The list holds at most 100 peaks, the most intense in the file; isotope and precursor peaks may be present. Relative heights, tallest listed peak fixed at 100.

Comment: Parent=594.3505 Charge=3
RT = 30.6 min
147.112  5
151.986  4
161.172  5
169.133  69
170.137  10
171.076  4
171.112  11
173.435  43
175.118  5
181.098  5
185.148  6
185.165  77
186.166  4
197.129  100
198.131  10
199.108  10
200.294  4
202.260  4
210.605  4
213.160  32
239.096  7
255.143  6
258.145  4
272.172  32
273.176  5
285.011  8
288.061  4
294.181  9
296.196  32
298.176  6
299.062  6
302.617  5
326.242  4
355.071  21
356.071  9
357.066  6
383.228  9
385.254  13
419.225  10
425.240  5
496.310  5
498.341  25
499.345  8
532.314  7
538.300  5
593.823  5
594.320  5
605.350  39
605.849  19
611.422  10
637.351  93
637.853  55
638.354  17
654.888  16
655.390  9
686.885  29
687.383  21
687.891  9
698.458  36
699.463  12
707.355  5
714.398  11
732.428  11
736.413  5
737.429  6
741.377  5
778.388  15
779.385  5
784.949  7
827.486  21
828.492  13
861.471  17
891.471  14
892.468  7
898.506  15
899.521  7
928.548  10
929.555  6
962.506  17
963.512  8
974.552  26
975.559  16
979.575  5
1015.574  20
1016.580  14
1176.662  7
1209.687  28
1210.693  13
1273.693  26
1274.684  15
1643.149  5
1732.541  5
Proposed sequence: VIPVVPTIALAQRM[+15.9949]EK
Confidence: 99%
Mods: oxidation on M14
Molecular formula: C80H141N21O22S
Precursor error: +0.9 ppm
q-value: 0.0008
Protein match: Probable nitronate monooxygenase (fabK, Q18B39)
Residues: 112-127
Explained peaks: y1 at 147.112, a2 at 185.165, a2 13C at 186.166, b2 at 213.160, y2-H2O at 258.145, int PVV at 296.196, int VPT at 298.176, int PTIA at 383.228, int PTIAL at 496.310, y9++ at 538.300, y11-CH4SO++ at 605.350, y11-CH4SO++ 13C at 605.849, y11++ at 637.351, y11++ 13C at 637.853, y11++ 13C2 at 638.354, y12-CH4SO++ at 654.888, y12-CH4SO++ 13C at 655.390, y12++ at 686.885, y12++ 13C at 687.383, y12++ 13C2 at 687.891, y5 at 707.355, y13++ at 736.413, y6 at 778.388, y6 13C at 779.385, y14++ at 784.949, y7 at 891.471, y7 13C at 892.468, y8-CH4SO at 898.506, y8 at 962.506, y8 13C at 963.512, y11-CH4SO at 1209.687, y11-CH4SO 13C at 1210.693, y11 at 1273.693
Probably co-isolated: IVIESLIGSQK/2 at m/z 593.86, with b3 at 326.242, y4 at 419.225, y7 at 732.428, y8 at 861.471, y9 at 974.552

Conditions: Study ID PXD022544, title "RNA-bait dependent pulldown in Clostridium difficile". The material is from Clostridioides difficile 630. Sample details: strain: 630; material: cell lysate; extract: RNA-bait pull-down eluate (streptavidin beads). Protein cleavage by trypsin. Instrument: Orbitrap Fusion; fragmentation: HCD.